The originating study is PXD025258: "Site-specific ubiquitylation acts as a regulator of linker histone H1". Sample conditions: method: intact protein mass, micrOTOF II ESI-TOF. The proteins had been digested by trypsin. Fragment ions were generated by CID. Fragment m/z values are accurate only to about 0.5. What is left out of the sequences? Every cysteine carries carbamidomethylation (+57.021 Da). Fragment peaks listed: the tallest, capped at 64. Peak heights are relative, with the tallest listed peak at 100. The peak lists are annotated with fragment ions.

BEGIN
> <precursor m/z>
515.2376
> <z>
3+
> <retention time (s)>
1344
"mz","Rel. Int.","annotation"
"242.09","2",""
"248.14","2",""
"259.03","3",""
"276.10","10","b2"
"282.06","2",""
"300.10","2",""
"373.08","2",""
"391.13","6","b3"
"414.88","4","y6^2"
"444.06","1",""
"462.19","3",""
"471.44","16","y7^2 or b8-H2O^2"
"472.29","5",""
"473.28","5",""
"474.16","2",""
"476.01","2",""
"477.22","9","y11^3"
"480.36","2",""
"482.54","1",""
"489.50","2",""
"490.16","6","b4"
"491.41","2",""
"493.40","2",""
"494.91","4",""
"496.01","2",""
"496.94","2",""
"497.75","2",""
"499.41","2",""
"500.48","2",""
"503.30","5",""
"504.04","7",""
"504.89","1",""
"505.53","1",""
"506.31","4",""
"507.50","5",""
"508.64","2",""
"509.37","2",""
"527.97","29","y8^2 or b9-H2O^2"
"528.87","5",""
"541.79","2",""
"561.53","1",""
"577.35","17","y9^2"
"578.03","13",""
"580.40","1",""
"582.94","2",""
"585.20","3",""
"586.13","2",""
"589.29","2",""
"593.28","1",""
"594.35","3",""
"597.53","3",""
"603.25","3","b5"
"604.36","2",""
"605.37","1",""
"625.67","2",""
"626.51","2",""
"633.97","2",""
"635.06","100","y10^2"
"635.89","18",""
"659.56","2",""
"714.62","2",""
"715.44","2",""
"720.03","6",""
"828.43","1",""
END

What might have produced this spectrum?
DCDVIINELCHR
Estimated confidence: almost certain

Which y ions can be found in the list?
y6, y9, y10 and y11.